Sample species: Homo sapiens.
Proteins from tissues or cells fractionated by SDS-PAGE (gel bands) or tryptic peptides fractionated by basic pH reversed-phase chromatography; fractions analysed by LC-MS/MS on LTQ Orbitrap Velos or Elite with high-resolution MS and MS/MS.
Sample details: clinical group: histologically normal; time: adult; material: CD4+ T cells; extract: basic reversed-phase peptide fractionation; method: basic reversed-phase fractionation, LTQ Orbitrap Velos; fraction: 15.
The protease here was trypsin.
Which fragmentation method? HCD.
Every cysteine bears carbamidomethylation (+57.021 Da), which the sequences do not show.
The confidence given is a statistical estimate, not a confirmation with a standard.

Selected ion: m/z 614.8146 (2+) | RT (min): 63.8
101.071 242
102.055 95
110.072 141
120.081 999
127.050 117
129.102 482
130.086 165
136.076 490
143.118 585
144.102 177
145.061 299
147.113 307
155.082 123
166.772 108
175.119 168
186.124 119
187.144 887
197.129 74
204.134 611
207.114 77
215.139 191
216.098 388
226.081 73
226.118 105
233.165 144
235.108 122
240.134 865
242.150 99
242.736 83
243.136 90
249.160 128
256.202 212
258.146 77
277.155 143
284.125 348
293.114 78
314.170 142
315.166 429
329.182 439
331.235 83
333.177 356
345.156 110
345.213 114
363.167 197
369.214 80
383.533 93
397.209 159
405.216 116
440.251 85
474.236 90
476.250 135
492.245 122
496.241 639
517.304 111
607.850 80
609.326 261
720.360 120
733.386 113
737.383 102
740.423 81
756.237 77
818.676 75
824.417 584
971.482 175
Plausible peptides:
- (+43.01)-TLFSQLYEGK - 99%
Calculated monoisotopic mass: 1227.6136 Da
Precursor mass error: +0.9 ppm
Intensity explained: 67%
From protein: Dedicator of cytokinesis protein 2 (DOCK2, Q92608)
Location: 752-761
Organism: Homo sapiens
Residues whose order the peaks leave open: none
Fragment annotation: {"147.113": "y(1) +K", "204.134": "y(2) +G", "333.177": "y(3) +E", "496.241": "y(4) +Y", "609.326": "y(5) +L", "737.383": "y(6) +Q", "824.417": "y(7) +S", "971.482": "y(8) +F", "145.061": "b(1) +(+43.01)-T", "258.146": "b(2) +L", "405.216": "b(3) +F", "492.245": "b(4) +S", "733.386": "b(6) +QL", "129.102": "y(1)-H2O", "130.086": "y(1)-NH3", "186.124": "y(2)-H2O", "315.166": "y(3)-H2O", "720.360": "y(6)-NH3", "240.134": "b(2)-H2O", "474.236": "b(4)-H2O", "207.114": "internal FS-CO", "216.098": "internal SQ", "235.108": "internal FS", "242.150": "internal QL", "249.160": "internal LY-CO", "277.155": "internal LY", "293.114": "internal YE", "329.182": "internal SQL", "345.156": "internal FSQ-H2O", "363.167": "internal FSQ", "476.250": "internal LFSQ", "101.071": "immonium Q", "102.055": "immonium E", "120.081": "immonium F", "136.076": "immonium Y"}